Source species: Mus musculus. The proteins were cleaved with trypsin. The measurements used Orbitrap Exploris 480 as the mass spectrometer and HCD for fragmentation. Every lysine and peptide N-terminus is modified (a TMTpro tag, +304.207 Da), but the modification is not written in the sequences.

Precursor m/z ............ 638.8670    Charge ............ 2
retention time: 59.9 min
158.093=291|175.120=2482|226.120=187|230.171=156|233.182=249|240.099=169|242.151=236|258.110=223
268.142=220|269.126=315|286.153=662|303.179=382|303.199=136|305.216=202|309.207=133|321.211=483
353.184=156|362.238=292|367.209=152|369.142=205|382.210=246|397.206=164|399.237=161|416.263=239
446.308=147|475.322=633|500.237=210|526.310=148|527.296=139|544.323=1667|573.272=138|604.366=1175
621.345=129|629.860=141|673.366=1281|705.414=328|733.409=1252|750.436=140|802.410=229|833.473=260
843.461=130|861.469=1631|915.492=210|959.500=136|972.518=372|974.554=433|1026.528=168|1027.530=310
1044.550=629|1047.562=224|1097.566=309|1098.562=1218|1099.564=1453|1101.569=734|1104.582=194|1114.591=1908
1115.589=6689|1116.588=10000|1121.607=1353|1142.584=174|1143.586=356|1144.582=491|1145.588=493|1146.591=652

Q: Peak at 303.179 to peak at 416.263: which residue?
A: The distance between the peaks is 113.084, which fits the residue mass of leucine or isoleucine (L/I), 113.084.

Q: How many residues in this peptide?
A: A total of 8 residues.

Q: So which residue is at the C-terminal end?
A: That is arginine (R).

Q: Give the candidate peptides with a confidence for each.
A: GLEEQLQR
Confidence: very high

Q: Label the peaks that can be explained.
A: 158.09 is y1-NH3, 175.12 is y1, 286.15 is y2-NH3, 303.18 is y2, 305.22 is intact tag, 362.24 is b1, 399.24 is y3-NH3, 416.26 is y3, 475.32 is b2, 500.24 is int LEEQ, 526.31 is y4-H2O, 527.30 is y4-NH3, 544.32 is y4, 604.37 is b3, 629.86 is p-H2O++, 673.37 is y5, 705.41 is a4, 733.41 is b4, 802.41 is y6, 833.47 is a5, 843.46 is b5-H2O, 861.47 is b5, 915.49 is y7, 974.55 is b6